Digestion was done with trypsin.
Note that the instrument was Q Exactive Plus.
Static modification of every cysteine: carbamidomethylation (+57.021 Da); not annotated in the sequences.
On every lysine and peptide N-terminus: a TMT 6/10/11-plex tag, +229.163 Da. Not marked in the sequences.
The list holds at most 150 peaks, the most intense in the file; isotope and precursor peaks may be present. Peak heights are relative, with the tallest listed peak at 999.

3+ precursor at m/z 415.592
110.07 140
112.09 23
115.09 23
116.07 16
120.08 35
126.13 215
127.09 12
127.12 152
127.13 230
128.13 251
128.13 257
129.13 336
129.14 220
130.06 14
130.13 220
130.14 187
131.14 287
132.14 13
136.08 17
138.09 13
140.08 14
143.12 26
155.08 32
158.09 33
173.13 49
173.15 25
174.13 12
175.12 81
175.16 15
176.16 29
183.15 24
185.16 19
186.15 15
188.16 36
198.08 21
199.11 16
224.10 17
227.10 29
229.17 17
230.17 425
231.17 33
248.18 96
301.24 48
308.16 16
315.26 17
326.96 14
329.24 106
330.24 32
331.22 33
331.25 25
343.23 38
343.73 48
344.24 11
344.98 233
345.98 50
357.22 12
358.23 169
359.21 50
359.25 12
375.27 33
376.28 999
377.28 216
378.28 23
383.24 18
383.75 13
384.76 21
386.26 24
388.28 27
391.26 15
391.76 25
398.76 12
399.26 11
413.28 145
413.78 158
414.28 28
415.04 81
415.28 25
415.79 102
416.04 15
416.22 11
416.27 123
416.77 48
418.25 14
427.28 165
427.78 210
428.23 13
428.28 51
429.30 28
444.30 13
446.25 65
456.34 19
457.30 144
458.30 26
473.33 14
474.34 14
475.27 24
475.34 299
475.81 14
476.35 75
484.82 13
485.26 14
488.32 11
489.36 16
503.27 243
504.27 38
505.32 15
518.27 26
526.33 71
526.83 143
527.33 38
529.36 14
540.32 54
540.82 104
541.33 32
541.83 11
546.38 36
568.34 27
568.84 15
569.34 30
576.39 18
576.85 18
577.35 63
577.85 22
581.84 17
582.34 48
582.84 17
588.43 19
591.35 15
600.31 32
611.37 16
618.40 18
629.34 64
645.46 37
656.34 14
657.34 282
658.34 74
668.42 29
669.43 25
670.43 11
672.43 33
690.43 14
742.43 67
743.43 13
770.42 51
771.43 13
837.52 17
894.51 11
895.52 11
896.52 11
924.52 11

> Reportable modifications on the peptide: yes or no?
No reportable modification.

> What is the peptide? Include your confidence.
ESGPGLVK (99%)

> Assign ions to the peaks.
{"126.13": "tag reporter", "127.12": "tag reporter", "127.13": "tag reporter", "128.13": "tag reporter", "128.13": "tag reporter", "129.13": "tag reporter", "129.14": "tag reporter", "130.13": "tag reporter", "130.14": "tag reporter", "131.14": "tag reporter", "132.14": "tag reporter isotope", "230.17": "cleaved tag", "231.17": "cleaved tag isotope", "331.22": "a_1", "359.21": "b_1", "359.25": "y_1-NH3", "376.28": "y_1", "377.28": "y_1 isotope", "378.28": "y_1 2nd isotope", "418.25": "a_2", "446.25": "b_2", "475.27": "a_3", "475.34": "y_2", "476.35": "y_2 isotope", "485.26": "b_3-H2O", "503.27": "b_3", "504.27": "b_3 isotope", "588.43": "y_3", "600.31": "b_4", "629.34": "a_5", "645.46": "y_4", "657.34": "b_5", "658.34": "b_5 isotope", "742.43": "a_6", "743.43": "a_6 isotope", "770.42": "b_6", "771.43": "b_6 isotope"}

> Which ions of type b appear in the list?
b1, b2, b3, b4, b5 and b6.